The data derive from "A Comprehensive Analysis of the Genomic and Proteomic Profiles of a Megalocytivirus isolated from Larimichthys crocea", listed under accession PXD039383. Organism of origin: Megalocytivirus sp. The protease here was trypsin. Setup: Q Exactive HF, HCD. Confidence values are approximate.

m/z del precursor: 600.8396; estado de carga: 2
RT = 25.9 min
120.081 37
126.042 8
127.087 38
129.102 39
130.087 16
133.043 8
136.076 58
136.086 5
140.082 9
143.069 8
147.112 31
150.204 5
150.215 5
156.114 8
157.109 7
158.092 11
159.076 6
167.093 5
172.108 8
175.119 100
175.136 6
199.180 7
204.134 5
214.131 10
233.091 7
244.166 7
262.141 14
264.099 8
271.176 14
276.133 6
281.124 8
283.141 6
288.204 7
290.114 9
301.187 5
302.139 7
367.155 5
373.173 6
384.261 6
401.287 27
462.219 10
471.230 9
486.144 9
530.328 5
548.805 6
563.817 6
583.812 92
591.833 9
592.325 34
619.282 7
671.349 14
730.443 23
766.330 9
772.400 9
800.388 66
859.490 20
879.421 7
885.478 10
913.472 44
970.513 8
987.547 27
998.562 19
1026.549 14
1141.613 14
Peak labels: 157.109 (y1-H2O); 158.092 (y1-NH3); 175.119 (y1); 214.131 (b1); 271.176 (y2-NH3); 288.204 (y2); 384.261 (y3-NH3); 401.287 (y3); 471.230 (b3); 530.328 (y4); 591.833 (precursor-H2O^2); 592.325 (precursor-NH3^2); 671.349 (b5); 730.443 (y6); 772.400 (a6); 800.388 (b6); 859.490 (y7); 885.478 (a7); 913.472 (b7); 970.513 (y8-NH3); 987.547 (y8); 998.562 (a8); 1026.549 (b8)
Best match: (cam)-RQESLELIR
Certainty: leaning